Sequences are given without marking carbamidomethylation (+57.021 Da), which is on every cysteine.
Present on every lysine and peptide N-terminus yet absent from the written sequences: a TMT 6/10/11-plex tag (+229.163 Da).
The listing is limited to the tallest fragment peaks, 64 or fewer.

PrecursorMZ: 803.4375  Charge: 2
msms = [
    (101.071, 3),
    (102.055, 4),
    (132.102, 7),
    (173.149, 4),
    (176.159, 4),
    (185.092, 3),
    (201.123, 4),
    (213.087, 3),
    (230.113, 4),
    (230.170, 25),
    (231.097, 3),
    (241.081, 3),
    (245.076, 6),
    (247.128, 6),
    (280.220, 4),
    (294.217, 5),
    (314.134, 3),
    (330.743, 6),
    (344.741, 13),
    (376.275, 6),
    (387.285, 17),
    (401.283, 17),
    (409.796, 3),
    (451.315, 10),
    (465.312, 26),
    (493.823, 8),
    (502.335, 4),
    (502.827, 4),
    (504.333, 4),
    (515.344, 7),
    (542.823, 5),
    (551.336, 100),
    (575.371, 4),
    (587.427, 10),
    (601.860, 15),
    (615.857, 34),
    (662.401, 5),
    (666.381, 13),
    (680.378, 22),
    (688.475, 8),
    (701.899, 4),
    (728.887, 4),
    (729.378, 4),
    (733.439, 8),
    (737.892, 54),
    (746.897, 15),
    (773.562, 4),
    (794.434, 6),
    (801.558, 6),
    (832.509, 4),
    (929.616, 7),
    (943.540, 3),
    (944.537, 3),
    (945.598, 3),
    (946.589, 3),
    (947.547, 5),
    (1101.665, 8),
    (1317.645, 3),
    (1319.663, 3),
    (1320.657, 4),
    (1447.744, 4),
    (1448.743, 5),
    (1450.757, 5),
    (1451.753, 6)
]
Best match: KTIQGDEEDL
Reliability: confident
Not ruled out: n/a
Elemental formula: C63[13C]8H118N14[15N]2O25; Monoisotopic mass: 1604.8663 Da; Mass error: -3.6 ppm; Bonds covered: 9 of 9; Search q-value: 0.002; Source protein: Alpha-soluble NSF attachment protein (Napa, Q9DB05); Position in protein: 285-294; Termini: one end was not made by the enzyme
Assignments:
101.071 → Imm-Q
102.055 → Imm-E
132.102 → y1+
230.170 → intact tag
245.076 → int(DE)
247.128 → y2+
493.823 → b5++
542.823 → b6-NH3++
551.336 → b6++
587.427 → b1+
615.857 → b7++
680.378 → b8++
688.475 → b2+
728.887 → b9-H2O++
729.378 → b9-NH3++
737.892 → b9++
773.562 → a3+
794.434 → precursor-H2O++
801.558 → b3+
929.616 → b4+
1101.665 → b6+

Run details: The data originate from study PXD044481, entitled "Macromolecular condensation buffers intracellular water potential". In terms of species, the sample is from Mus musculus. Sample details: material: primary lung fibroblasts; tmt channels: control, hypoosmotic, hyperosmotic, low temperature, high temperature (duplicates) mixed in one run. Protease for the digest: trypsin. Instrument = Q Exactive; fragmentation = HCD.